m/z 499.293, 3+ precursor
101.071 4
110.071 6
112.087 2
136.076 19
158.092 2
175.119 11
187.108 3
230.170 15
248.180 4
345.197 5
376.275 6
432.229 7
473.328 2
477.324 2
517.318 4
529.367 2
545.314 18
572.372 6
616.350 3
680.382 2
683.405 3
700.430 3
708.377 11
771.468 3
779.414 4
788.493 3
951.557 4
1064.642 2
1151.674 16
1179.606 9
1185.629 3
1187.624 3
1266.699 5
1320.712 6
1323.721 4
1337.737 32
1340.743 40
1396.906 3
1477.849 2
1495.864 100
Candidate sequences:
1. [+229.1629]-DSLYAQGK[+229.1629]R: 99%
Modified residues: a TMT 6/10/11-plex tag on the N-terminus and a TMT 6/10/11-plex tag on K8; Explained intensity: 64%; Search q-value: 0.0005; Taxon: Homo sapiens; Measured neutral mass: 1494.857 Da; Order taken from the database: Q6-K8
Interpreted peaks:
- y1, 175.119
- y5, 788.493
- y6, 951.557
- y7, 1064.642
- y8, 1151.674
- b1, 345.197
- b2, 432.229
- b3, 545.314
- b4, 708.377
- b5, 779.414
- y1-NH3, 158.092
- y3-NH3, 572.372
- y4-NH3, 700.430
- y5-NH3, 771.468
- a3, 517.318
- a4, 680.382
- p, 1495.864
- immonium Q, 101.071
- immonium R-NH3, 112.087
- immonium Y, 136.076
- cleaved tag, 230.170

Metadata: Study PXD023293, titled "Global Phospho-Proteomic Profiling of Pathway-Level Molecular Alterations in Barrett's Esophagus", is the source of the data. Source organism: Homo sapiens. Conditions of this sample: material: esophageal biopsy; multiplexed: Barrett's esophagus, paired adjacent normal and non-Barrett's control biopsies. Peptides were produced with trypsin as the protease. Instrument: Q Exactive HF-X. Note that fragments of known charge are reported as if singly charged.